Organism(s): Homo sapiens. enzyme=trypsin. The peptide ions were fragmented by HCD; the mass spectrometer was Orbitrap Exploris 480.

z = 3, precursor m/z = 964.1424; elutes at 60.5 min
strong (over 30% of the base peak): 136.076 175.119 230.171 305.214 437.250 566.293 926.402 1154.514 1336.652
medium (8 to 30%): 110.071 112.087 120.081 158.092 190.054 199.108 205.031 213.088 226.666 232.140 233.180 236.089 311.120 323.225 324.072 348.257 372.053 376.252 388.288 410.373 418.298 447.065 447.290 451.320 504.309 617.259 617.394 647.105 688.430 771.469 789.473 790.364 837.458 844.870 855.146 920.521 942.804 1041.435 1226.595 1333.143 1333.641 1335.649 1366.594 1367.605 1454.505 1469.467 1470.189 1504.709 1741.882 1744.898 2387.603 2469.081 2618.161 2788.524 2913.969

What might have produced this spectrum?
[TMTpro]-AAGLATMISTM[Oxidation]RPDIDNMDEYVR
Match probability: 95%
Next best: none

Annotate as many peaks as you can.
112.087 → R-17 immonium
136.076 → Y immonium
158.092 → y1-17
175.119 → y1
213.088 → internal PD
305.214 → tag ion
348.257 → a1
376.252 → b1
437.250 → y3
447.290 → b2
504.309 → b3
566.293 → y4
617.394 → b4
688.430 → b5
771.469 → b6-18
789.473 → b6
920.521 → b7
926.402 → y7
942.804 → parent-64(3+)
1041.435 → y8
1154.514 → y9
1366.594 → y11
1367.605 → y11+i